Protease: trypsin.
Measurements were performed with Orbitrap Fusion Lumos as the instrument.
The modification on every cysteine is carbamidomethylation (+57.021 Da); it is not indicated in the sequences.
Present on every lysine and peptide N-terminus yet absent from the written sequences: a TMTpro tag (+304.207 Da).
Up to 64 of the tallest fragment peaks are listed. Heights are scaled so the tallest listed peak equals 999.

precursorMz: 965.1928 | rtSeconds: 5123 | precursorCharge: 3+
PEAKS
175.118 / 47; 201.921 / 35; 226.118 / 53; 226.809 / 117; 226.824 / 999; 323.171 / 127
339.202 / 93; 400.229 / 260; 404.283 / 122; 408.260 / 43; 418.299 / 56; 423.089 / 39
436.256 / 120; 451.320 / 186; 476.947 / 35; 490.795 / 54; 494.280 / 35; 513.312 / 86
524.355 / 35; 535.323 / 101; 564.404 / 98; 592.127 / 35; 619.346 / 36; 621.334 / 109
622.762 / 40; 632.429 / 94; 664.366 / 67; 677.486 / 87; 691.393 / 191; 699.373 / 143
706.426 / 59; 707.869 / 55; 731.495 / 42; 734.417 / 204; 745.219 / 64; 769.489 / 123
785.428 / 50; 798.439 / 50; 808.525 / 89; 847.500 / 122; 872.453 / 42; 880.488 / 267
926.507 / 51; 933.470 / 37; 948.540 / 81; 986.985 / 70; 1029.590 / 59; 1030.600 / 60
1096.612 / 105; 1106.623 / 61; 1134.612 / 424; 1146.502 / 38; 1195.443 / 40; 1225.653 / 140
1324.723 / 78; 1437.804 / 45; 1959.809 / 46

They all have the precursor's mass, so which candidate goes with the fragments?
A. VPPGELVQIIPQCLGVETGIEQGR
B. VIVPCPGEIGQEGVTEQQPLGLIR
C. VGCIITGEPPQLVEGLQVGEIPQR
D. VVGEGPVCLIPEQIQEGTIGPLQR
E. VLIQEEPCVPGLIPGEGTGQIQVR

Candidate C: VGCIITGEPPQLVEGLQVGEIPQR. Matched fragment ions of the b and y series: 2 for A, 2 for B, 17 for C, 3 for D and 2 for E.

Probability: 99%
Peak annotations:
175.12: y1
400.23: y3
513.31: y4
699.37: y6
798.44: y7
926.51: y8
1096.61: y10
1225.65: y11
1324.72: y12
1437.80: y13
880.49: y16^2
404.28: b1
621.33: b3
734.42: b4
847.50: b5
948.54: b6
1134.61: b8
706.43: a4
1106.62: a8
323.17: internal-PPQ
339.20: internal-PQL
436.26: internal-PPQL
535.32: internal-PPQLV
664.37: internal-PPQLVE